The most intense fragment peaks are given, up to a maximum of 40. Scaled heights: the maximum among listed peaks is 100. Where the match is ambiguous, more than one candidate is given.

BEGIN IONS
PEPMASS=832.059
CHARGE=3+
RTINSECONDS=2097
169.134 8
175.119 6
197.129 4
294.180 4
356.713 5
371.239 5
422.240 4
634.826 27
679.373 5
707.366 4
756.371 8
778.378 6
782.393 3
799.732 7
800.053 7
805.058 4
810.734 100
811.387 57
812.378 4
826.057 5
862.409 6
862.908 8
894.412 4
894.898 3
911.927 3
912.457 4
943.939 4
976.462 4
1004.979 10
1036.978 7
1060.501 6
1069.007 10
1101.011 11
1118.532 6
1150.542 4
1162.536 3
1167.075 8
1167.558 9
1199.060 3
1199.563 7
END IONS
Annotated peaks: 810.734 -> precursor-CH4SO^3 | 634.826 -> y12^2 | 1101.011 -> y21^2 | 1004.979 -> y20-CH4SO^2 | 1069.007 -> y21-CH4SO^2 | 756.371 -> y15^2 | 862.908 -> y17-CH4SO^2+i | 1199.563 -> y23^2+i | 1036.978 -> y20^2 | 862.409 -> y17-CH4SO^2 | 175.119 -> y1 | 1118.532 -> y22-CH4SO^2 | 356.713 -> y6^2 | 679.373 -> a7 | 826.057 -> precursor-H2O^3 | 371.239 -> y3 | 894.412 -> y17^2 | 422.240 -> b4 | 943.939 -> y18^2 | 1150.542 -> y22^2 | 294.180 -> b3 | 707.366 -> b7 | 812.378 -> y16-NH3^2 | 1199.060 -> y23^2 | 1162.536 -> b12-CH4SO
Peptide call: PPVQGEVM[Oxidation]EGADNQGAGEQGRPVR, 90%
PTMs: oxidation on M8 | Explained intensity: 66% | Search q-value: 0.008 | From protein: Y-box-binding protein 1 (YBX1, P67809) | Organism: Homo sapiens | Residues the ladder does not order: G5-E6, M8-E9, G10-D12, N13-E18, Q19-R21, P22-V23

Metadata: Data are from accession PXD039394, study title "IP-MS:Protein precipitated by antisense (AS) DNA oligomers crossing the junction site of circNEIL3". In terms of species, the sample is from Homo sapiens. Sample details: strain: MDA-MB-231; material: cell lysate; treatment: pull-down with biotin-labelled antisense circNEIL3 junction probe; extract: streptavidin pull-down, gel band ~45 kDa. Protease used: trypsin. Recorded with HCD fragmentation (instrument: Q Exactive).